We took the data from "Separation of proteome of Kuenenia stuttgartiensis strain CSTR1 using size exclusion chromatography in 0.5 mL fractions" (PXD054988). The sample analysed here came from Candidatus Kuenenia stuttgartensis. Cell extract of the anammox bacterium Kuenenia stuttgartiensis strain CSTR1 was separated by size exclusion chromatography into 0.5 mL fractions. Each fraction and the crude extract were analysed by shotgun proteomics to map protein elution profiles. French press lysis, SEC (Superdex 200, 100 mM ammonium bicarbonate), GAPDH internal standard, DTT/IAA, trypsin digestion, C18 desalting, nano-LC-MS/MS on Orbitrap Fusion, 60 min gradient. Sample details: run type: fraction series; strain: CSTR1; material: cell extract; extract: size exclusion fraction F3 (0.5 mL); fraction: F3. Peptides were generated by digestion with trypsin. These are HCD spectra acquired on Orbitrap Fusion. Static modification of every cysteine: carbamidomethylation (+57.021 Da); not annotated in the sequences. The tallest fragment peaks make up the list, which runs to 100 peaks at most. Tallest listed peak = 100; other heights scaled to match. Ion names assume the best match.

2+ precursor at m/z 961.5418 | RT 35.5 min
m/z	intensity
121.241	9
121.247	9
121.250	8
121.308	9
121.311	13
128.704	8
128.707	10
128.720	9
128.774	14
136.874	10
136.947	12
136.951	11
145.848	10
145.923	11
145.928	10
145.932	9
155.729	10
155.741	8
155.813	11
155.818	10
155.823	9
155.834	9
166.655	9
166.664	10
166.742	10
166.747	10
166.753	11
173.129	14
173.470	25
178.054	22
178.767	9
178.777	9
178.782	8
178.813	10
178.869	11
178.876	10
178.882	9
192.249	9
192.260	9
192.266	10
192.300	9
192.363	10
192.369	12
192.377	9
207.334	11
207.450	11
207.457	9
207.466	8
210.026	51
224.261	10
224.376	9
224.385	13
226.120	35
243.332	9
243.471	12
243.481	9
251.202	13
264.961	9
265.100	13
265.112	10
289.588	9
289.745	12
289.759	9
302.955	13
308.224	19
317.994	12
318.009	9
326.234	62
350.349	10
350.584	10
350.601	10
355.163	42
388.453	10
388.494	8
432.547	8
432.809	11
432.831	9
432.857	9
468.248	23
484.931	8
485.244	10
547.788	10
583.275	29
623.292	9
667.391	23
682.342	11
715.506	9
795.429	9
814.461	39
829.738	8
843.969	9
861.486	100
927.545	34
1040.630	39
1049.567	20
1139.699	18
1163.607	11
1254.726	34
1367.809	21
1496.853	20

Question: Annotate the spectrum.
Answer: y7 at 667.391, y8 +F at 814.461, y9 +L at 927.545, y10 +L at 1040.630, y11 +V at 1139.699, y12 +D at 1254.726, y13 +I at 1367.809, y14 +E at 1496.853, y16(2+) +PQ at 861.486, a2 at 173.129, internal-PQE at 355.163, internal-IPQE at 468.248, internal-PQEID at 583.275, internal-PQEIDV at 682.342

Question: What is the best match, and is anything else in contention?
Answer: SIPQEIDVLLFGGHGLVK
Probability correct: 99%

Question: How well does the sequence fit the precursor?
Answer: The mass error is +0.9 ppm, as the calculated m/z is 961.5409.

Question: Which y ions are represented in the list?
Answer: y7, y8, y9, y10, y11, y12, y13, y14 and y16.